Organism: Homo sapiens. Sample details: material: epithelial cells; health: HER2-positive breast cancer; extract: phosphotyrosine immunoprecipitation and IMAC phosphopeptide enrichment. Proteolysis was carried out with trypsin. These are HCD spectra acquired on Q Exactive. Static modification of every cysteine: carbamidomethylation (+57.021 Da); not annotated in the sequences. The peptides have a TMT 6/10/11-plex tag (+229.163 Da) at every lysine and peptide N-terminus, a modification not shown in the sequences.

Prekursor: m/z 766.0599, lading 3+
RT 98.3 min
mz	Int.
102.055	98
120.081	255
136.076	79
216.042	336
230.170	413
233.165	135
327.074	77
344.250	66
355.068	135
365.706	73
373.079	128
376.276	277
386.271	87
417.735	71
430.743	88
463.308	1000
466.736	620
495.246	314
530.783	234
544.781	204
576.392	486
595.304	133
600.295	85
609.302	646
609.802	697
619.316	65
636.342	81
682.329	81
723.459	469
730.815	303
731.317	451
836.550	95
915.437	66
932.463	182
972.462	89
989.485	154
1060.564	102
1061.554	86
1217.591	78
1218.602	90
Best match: RSQESDGVEY(+79.97)IFISK (0.99)
Modified residues: phosphorylation on Y10; Matched intensity: 88%; Backbone bonds with an ion: 11 of 14; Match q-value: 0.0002; From protein: MAGUK p55 subfamily member 7 (MPP7, Q5T2T1); Protein positions: 408-422; Protein's organism: Homo sapiens; Neutral mass: 2295.158 Da; Stretches of unproven order: S2-E4, S5-D6
Peak assignments: 463.308 = y2, 609.802 = b9 2+ M+1, 609.302 = b9 2+, 466.736 = b6 2+, 576.392 = y3, 723.459 = y4, 731.317 = b10 2+ M+1, 230.170 = intact tag, 216.042 = Imm-Y(ph), 495.246 = b7 2+, 730.815 = b10 2+, 376.276 = y1, 120.081 = Imm-F, 544.781 = b8 2+, 932.463 = b6, 989.485 = b7, 355.068 = internal EY(+79.97)-H2O, 373.079 = internal EY(+79.97), 102.055 = Imm-E, 836.550 = y5, 1218.602 = b9 M+1, 972.462 = b7-NH3, 386.271 = b1, 1061.554 = y6-H2O, 600.295 = b9-H2O 2+, 136.076 = Imm-Y, 1217.591 = b9, 365.706 = b4 2+, 915.437 = b6-NH3